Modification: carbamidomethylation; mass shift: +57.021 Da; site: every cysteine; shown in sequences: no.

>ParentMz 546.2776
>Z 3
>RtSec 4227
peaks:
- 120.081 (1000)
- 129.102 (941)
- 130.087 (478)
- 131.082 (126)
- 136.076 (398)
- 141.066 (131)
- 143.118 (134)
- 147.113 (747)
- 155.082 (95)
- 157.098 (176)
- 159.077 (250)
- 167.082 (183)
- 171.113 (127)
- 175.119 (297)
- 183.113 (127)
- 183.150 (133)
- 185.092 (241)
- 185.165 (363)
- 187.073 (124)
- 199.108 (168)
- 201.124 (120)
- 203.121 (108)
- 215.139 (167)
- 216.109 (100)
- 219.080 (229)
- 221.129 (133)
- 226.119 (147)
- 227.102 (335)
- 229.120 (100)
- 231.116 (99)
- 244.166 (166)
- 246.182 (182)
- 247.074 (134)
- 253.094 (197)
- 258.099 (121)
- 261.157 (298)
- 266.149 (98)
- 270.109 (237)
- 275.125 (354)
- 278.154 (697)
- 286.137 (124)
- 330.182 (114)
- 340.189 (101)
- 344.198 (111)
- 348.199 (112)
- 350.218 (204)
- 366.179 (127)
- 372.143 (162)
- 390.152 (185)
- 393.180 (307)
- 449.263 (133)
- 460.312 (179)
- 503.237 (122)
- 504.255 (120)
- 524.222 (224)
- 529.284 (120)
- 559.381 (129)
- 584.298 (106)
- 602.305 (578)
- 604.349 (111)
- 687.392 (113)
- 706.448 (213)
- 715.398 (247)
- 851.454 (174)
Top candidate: LVHHDIIDAVMN[Deamidated]MK, 0.99
Elemental formula: C71H117N19O21S2 | Mass error: -0.2 ppm | Intensity explained: 36% | Backbone bonds with an ion: 6 of 13 | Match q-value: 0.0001 | From protein: ATP-dependent 6-phosphofructokinase (pfkA, B4F159) | Residues: 297-310 | Protein's organism: Proteus mirabilis | Measured neutral mass: 1635.811 Da | Order not shown by the fragments: L1-H3, H4-D5, I6-V10
Assignments: 147.113: y1 | 278.154: y2 | 393.180: y3 | 524.222: y4 | 350.218: b3 | 602.305: b5 | 129.102: y1-H2O | 130.087: y1-NH3 | 584.298: b5-H2O | 185.165: a2 | 286.137: int. DAV | 366.179: int. HDI | 390.152: int. HHD | 503.237: int. HHDI

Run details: Organisms in this study: Candida albicans and Proteus mirabilis HI4320. Conditions of this sample: strain: HI4320; medium: KBM cell culture medium; treatment: none (unconditioned medium); time: 5 h. Digestion enzyme: trypsin. Spectra were acquired on Q Exactive HF.